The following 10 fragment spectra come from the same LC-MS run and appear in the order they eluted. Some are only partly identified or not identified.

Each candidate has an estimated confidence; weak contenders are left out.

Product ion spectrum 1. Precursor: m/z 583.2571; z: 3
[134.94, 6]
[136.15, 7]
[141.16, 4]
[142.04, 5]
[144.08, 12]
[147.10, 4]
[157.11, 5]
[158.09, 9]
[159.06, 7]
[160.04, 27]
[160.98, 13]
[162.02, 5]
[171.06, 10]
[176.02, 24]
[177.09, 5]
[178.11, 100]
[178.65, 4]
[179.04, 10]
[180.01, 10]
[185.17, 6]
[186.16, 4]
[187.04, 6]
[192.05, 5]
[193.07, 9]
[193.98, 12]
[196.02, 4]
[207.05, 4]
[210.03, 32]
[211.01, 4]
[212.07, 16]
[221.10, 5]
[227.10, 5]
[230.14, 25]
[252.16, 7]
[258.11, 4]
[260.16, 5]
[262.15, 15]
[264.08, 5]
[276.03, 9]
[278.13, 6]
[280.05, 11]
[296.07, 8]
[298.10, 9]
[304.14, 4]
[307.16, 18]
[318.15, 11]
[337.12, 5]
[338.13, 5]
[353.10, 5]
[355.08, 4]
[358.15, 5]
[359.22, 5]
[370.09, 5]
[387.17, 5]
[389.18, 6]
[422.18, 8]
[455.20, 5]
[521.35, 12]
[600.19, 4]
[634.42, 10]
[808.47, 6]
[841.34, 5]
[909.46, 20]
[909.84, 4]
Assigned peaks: nothing assigned
Proposed peptide: none found
Neutral mass: 1746.749 Da

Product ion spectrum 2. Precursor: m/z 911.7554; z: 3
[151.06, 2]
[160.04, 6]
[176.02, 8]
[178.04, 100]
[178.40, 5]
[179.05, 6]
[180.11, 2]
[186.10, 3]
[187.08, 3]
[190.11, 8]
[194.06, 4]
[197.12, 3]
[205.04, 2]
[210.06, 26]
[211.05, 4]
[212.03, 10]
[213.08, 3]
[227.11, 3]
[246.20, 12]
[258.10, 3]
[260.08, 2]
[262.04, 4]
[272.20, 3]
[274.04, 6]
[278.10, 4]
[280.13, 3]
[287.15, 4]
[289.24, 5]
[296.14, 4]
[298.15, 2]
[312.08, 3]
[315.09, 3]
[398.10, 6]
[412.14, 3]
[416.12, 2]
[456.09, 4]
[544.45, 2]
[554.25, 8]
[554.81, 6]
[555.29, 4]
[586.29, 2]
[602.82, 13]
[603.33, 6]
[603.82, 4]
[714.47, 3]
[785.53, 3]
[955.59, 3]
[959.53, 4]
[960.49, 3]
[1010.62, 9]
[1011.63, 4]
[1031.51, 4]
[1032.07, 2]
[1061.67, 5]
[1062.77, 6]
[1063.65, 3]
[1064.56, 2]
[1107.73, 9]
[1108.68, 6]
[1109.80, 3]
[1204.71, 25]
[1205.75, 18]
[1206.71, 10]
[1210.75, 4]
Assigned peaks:
y2	246.20
y4^2	210.06
y6	586.29
y8	714.47
y9	785.53
y12	1010.62
y13	1107.73
y14	1204.71
y14^2	602.82
b2	315.09
b3	412.14
a1	190.11
b4-18 or y13^2	554.25
y12+i	1011.63
y13+i	1108.68
y14+i	1205.75
Proposed peptide: [Carbamidomethyl]-C[Carbamidomethyl]PPC[Carbamidomethyl]TPESLAAC[Carbamidomethyl]KPPPGAAAGPAGDAR - speculative
Neutral mass: 2732.244 Da

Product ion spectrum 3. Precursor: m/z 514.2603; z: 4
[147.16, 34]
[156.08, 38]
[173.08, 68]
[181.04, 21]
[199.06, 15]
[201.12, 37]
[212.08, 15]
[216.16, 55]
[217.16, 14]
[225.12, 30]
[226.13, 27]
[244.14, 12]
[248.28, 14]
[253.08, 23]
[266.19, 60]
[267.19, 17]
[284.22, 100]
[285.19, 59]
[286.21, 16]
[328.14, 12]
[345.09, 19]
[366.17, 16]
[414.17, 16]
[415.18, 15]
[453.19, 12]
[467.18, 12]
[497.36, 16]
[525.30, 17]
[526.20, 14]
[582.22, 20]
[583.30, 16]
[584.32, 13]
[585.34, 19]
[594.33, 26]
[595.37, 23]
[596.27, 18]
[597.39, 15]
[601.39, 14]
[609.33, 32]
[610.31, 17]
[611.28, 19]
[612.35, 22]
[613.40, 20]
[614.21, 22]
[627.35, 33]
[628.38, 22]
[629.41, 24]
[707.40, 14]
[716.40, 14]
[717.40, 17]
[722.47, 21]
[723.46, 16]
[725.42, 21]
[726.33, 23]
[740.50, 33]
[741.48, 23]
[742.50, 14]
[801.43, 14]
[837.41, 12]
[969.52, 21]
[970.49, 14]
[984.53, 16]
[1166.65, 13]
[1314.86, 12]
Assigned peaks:
y1	147.16
y2	284.22
y5	627.35
y6	740.50
b2	201.12
y2-18	266.19
y5-18	609.33
y6-18	722.47
a2	173.08
a7	801.43
y12^2 or b6-17	725.42
Proposed peptide: LSQEFHSLEDKLDLDHK - good
Elemental formula: C90H140N24O31
Share of listed intensity explained: 31%
Backbone bonds with an ion: 5 of 16
Neutral mass: 2053.012 Da

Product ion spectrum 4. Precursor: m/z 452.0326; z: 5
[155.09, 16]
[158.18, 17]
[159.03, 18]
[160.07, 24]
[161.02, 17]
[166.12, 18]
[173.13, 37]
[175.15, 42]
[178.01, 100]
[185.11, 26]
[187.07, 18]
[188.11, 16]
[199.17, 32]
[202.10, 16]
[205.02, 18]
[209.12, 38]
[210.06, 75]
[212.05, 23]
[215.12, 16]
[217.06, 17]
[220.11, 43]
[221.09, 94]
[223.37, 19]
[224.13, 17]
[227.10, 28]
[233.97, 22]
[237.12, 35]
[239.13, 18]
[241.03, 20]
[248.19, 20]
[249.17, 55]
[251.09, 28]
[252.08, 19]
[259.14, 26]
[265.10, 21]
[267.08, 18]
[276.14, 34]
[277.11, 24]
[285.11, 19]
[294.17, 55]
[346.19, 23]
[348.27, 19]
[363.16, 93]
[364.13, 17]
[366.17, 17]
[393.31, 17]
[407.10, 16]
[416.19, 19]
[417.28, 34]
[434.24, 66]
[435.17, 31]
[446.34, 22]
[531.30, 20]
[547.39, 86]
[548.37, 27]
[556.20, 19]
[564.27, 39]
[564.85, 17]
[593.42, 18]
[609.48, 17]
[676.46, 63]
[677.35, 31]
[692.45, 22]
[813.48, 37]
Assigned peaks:
y1	175.15
y2	276.14
y3	363.16
y4	434.24
y5	547.39
y6	676.46
y7	813.48
y10^2	564.27
b2	294.17
b3	393.31
b10^2	609.48
y2-17	259.14
y3-17	346.19
y3+i	364.13
y5+i	548.37
y6+i	677.35
Proposed peptide: [Carbamidomethyl]-VHVEDENHISLLHELASTR - speculative / VH[Carbamidomethyl]VEDENHISLLHELASTR - speculative / VHVEDENH[Carbamidomethyl]ISLLHELASTR - speculative
Neutral mass: 2255.127 Da

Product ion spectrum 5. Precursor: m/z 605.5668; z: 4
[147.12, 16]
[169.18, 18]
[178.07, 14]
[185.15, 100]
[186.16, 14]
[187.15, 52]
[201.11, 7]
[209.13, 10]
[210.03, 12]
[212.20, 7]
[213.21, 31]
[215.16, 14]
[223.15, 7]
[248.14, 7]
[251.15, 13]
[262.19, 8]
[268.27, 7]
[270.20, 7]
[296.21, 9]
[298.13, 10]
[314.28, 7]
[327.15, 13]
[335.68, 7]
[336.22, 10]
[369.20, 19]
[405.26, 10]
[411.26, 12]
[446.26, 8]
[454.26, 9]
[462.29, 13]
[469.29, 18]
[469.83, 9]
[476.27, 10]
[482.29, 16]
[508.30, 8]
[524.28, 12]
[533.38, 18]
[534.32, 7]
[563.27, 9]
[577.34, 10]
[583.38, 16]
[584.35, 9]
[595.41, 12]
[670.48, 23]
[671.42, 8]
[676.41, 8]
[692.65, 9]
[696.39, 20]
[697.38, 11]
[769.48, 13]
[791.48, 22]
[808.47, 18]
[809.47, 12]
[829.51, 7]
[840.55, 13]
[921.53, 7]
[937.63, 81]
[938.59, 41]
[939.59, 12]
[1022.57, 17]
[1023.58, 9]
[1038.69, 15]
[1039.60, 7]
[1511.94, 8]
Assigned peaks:
y1	147.12
y2	262.19
y4	462.29
y5	533.38
y6	670.48
y6^2	335.68
y7	769.48
y8	840.55
y9	937.63
y9^2	469.29
y10	1038.69
y14	1511.94
b2	213.21
b3	314.28
b3-18	296.21
a2	185.15
y5+i	534.32
y6+i	671.42
y9+i	938.59
y10+i	1039.60
Proposed peptide: LVTLAC[Carbamidomethyl]HLPNDFTPAVHASLDK - firm
Elemental formula: C108H171N29O32S
Share of listed intensity explained: 45%
Backbone bonds with an ion: 12 of 21
Neutral mass: 2418.238 Da

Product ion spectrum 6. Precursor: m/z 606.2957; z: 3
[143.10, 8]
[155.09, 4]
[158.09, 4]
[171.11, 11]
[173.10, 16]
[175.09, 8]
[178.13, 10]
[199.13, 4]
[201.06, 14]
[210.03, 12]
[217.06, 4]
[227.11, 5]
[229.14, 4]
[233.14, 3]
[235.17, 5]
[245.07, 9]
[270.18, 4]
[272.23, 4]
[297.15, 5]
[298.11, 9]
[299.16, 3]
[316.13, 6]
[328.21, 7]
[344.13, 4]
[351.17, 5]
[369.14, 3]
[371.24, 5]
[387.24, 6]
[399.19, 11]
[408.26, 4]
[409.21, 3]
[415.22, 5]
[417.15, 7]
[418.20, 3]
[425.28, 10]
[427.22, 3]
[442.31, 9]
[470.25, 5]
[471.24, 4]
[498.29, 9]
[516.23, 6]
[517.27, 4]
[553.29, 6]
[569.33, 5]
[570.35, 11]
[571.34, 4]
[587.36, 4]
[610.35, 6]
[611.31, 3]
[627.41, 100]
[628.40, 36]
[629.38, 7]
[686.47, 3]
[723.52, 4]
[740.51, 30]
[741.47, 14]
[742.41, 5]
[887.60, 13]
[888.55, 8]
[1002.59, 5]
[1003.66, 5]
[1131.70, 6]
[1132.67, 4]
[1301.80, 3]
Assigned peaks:
y1	175.09
y4	442.31
y5	570.35
y6	627.41
y7	740.51
y8	887.60
y9	1002.59
y10	1131.70
y12	1301.80
b2	201.06
b3	316.13
b4	417.15
b5	516.23
b6	587.36
b7	686.47
b8^2	408.26
y2-18	270.18
y3-17	328.21
y4-17	425.28
y5-17	553.29
y6-17	610.35
y7-17	723.52
b3-18	298.11
b5-18	498.29
b6-18	569.33
a2 or y3^2	173.10
b4-18 or b8-18^2	399.19
y5+i	571.34
y6-17+i	611.31
y6+i	628.40
y7+i	741.47
y8+i	888.55
y10+i	1132.67
Proposed peptide: AEDTVAVEDFLGQN[Ammonia-loss]GLR - fair
Neutral mass: 1815.865 Da

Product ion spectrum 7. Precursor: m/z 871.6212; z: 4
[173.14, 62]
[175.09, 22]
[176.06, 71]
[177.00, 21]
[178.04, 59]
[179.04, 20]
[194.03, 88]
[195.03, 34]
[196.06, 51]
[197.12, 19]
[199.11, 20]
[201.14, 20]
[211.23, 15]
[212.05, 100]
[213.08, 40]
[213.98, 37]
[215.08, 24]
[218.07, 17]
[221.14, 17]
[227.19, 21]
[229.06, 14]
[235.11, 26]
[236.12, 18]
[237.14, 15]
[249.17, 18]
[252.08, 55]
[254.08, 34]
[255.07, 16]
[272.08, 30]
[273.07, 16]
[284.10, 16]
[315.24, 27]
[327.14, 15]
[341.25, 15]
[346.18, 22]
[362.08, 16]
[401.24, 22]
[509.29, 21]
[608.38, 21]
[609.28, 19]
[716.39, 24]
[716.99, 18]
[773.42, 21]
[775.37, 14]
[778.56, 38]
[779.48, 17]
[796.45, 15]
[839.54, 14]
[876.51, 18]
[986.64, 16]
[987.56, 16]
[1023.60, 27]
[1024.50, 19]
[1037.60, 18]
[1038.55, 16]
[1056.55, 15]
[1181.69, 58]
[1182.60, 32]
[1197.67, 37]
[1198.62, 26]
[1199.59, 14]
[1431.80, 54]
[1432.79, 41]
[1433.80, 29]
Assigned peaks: nothing assigned
Proposed peptide: not identified
Neutral mass: 3482.456 Da

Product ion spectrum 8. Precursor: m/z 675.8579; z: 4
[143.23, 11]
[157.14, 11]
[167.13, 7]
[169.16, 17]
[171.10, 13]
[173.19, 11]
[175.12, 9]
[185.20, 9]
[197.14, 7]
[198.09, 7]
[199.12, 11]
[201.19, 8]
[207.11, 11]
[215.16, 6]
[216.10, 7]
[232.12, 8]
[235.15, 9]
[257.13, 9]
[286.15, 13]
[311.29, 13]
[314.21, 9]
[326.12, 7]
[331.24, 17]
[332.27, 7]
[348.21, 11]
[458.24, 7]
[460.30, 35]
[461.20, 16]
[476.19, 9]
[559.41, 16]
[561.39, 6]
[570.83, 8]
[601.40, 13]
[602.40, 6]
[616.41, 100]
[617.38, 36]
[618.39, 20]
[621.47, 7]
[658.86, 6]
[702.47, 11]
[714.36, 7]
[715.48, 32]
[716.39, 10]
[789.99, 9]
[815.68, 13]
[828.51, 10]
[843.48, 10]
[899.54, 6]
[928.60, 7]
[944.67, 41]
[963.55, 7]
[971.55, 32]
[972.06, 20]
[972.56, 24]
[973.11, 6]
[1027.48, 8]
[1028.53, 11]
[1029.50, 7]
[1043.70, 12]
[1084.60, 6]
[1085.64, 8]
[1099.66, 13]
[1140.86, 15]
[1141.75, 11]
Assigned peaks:
y1	175.12
y2	232.12
y3	331.24
y4	460.30
y5	559.41
y6	616.41
y7	715.48
y8	843.48
y9	971.55
y14^2	789.99
y18^2	1028.53
b2	171.10
y1-18	157.14
y2-17	215.16
y3-17	314.21
b8-18	828.51
a2	143.23
y6+i	617.38
y7+i	716.39
Proposed peptide: GIQSFLLSIYNEH[Carbamidomethyl]GIQQVGVEVGR - tentative / GIQSFLLSIYNE[Carbamidomethyl]HGIQQVGVEVGR - speculative
Neutral mass: 2699.402 Da

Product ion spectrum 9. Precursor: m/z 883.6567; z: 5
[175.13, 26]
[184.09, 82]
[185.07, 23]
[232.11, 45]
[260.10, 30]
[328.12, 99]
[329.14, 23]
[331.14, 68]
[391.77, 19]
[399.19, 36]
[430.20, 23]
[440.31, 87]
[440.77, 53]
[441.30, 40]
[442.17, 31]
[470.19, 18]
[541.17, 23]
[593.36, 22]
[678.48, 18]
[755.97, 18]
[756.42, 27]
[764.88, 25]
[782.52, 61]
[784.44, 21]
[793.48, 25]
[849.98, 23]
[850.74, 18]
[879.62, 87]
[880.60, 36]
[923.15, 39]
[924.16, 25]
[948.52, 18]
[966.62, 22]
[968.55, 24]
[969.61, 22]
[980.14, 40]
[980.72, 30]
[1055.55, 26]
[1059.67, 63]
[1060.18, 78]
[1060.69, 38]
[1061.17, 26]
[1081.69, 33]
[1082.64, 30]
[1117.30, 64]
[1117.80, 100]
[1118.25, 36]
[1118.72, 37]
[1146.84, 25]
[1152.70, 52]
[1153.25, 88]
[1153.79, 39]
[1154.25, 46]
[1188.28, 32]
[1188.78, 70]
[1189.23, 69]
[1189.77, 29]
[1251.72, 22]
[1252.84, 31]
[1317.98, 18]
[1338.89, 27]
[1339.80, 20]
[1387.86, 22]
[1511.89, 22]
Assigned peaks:
y1	175.13
y6	782.52
y6^2	391.77
y7	879.62
y7^2	440.31
y10	1146.84
y16^2	923.15
y18^2	1059.67
y19^2	1117.30
y20^2	1152.70
y21^2	1188.28
y24^2	1338.89
b2	260.10
b3	331.14
b4	430.20
b14^2	764.88
a2	232.11
y7+i	880.60
Proposed peptide: [Carbamidomethyl]-AMAVLTDHPYASLTLPDDAAADC[Carbamidomethyl]LFLRPGQPGLPPFLLHR - speculative
Neutral mass: 4413.247 Da

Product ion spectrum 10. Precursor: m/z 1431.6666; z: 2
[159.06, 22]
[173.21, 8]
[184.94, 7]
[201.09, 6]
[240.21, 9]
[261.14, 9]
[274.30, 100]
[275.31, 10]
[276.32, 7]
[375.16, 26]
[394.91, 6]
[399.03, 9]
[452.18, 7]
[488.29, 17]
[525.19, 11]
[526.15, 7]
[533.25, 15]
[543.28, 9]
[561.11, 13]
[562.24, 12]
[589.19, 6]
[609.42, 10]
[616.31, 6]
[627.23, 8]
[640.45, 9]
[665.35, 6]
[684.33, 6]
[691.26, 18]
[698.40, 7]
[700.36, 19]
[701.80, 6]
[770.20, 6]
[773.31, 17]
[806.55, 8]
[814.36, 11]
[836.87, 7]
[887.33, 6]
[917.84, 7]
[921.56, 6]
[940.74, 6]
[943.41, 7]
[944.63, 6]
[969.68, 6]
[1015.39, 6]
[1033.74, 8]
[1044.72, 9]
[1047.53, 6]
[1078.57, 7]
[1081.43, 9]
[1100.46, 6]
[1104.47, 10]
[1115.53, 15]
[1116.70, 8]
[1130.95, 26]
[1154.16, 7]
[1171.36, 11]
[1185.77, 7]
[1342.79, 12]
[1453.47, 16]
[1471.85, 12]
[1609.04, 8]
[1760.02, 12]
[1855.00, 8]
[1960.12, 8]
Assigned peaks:
y4	488.29
y6	700.36
y7	814.36
y8	943.41
y9	1044.72
y10	1115.53
y12	1342.79
y13	1471.85
b2	261.14
b4	561.11
b9	1104.47
b4-18	543.28
b6-18	773.31
b7-17	887.33
b8-18	1015.39
a4	533.25
b3 or y3	375.16
W immonium	159.06
y10+i	1116.70
Proposed peptide: YN[Ammonia-loss]NWETIEAWTEQVATENPDLISR - tentative / YNN[Ammonia-loss]WETIEAWTEQVATENPDLISR - speculative
Neutral mass: 2861.319 Da

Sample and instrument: Cleaved with trypsin. Fragmentation by HCD. Fragment masses are of low resolution, good to about 0.5 m/z.